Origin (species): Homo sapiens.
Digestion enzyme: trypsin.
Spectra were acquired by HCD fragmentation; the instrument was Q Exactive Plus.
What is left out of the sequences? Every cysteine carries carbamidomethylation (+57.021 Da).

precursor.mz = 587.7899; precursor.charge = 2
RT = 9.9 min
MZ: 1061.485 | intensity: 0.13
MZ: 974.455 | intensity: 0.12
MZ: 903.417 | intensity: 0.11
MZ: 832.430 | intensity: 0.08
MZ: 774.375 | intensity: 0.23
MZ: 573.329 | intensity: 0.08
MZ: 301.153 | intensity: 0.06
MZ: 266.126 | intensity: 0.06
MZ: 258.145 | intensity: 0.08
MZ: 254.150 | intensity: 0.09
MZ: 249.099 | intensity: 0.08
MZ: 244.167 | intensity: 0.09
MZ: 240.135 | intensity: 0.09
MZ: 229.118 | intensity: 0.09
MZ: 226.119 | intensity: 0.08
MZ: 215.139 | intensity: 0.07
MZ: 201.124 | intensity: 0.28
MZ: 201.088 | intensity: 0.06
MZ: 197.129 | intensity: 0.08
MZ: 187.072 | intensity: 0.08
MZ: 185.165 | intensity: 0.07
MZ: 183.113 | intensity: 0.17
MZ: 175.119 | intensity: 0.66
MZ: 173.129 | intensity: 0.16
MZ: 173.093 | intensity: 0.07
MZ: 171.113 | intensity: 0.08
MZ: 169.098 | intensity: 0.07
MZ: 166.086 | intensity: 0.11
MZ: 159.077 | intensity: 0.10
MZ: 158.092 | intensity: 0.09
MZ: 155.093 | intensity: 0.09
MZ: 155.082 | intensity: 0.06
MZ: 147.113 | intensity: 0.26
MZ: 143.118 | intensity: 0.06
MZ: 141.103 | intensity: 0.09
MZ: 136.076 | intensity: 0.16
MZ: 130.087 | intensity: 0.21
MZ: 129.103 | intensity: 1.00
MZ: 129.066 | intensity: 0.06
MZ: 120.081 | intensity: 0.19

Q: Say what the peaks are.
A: {"175.119": "y1+", "201.124": "b2+", "774.375": "y7+", "183.113": "b2-H2O+", "173.129": "a2+", "1061.485": "y10+", "974.455": "y9+", "903.417": "y8+", "158.092": "y1-NH3+", "254.150": "b3-H2O+", "244.167": "a3+"}

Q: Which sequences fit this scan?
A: ISAEGGEQVER (prob. 99%)

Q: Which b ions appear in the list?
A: b2.